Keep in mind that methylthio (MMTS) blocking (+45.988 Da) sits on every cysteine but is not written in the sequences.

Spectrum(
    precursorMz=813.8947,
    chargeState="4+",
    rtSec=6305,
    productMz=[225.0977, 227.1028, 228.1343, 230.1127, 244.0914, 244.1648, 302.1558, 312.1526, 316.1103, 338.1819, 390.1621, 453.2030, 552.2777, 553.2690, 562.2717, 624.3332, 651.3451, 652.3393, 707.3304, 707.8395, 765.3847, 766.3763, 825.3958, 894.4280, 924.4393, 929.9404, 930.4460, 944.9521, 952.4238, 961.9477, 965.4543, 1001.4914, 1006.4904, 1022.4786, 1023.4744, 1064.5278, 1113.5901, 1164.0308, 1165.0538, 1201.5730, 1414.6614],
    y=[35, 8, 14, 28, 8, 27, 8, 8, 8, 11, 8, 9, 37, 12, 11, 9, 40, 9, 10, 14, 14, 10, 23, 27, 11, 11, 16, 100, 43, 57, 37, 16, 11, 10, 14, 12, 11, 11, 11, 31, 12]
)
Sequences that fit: {"SHIDVVNEQTQLPVSFQEHVSSGTTNSSPK": "90%"}
Modified residues: none
Molecular formula: C138H218N40O51
Calculated monoisotopic mass: 3251.5695 Da
Intensity explained: 59%
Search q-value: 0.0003
Protein match: Protein WHI4 (WHI4, Q07655)
Location: 179-208
Species: Saccharomyces cerevisiae
Residues the ladder does not order: S1-H2, P13-E18, S21-S28, P29-K30
Annotated peaks: 244.16 [y2+], 965.45 [y10+], 1064.53 [y11+], 1201.57 [y12+], 944.95 [y18++], 1001.49 [y19++], 225.10 [b2+], 338.18 [b3+], 453.20 [b4+], 552.28 [b5+], 651.35 [b6+], 765.38 [b7+], 894.43 [b8+], 1022.48 [b9+], 562.27 [b10++], 553.27 [b10-H2O++], 230.11 [internal-QT], 244.09 [internal-NE], 390.16 [internal-TNSS]

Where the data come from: Species: Saccharomyces cerevisiae. Conditions of this sample: material: whole cell lysate, affinity pulldown eluate; medium: YPD; time: mid-exponential phase. The proteins underwent trypsin digestion. Data acquired on Q Exactive.